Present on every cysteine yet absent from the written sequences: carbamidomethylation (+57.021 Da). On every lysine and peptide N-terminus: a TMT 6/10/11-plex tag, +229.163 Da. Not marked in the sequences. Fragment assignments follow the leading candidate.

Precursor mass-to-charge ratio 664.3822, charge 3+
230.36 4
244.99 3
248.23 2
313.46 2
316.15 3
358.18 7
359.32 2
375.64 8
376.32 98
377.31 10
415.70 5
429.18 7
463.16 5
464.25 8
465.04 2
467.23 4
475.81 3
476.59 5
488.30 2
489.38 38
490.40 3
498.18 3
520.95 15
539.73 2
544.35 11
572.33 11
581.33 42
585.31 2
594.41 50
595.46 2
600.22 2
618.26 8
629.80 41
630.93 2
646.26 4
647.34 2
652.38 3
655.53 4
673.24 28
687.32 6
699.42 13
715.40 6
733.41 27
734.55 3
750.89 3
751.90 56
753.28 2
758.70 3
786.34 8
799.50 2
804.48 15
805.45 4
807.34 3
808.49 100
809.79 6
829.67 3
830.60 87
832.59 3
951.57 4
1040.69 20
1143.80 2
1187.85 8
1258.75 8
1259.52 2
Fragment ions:
376.32,y1
489.38,y2
733.41,y4
804.48,y5
951.57,y6
581.33,y8^2
699.42,b5
830.60,b6
464.25,b7^2
1040.69,b8
520.95,b8^2
1187.85,b9
594.41,b9^2
1258.75,b10
629.80,b10^2
687.32,b11^2
751.90,b12^2
808.49,b13^2
715.40,y4-H2O
572.33,y8-H2O^2
799.50,b13-H2O^2
377.31,y1+i
490.40,y2+i
734.55,y4+i
805.45,y5+i
Assignment: GLADLMPLFADELK
Posterior probability: 99%
Modifications: only the fixed ones
Monoisotopic mass: 1990.1215 Da
Precursor mass error: +1.7 ppm
Share of listed intensity explained: 80%
Cleavages seen: 9 of 13
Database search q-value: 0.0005
From protein: AP-3 complex subunit delta (PAPYR_1973, A0ABQ9YMM5)
Taxon: Paratrimastix pyriformis
Residues whose order the peaks leave open: G1-L5

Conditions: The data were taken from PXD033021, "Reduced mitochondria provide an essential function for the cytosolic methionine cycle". Sample organism: Paratrimastix pyriformis. The sample: material: cells; tmt channels: differential centrifugation subcellular fractions (LOPIT). Proteolysis was carried out with trypsin. Peptides were fragmented with CID and the spectra were recorded on Orbitrap Fusion. Low-resolution MS/MS; allow 0.5 m/z on fragment masses.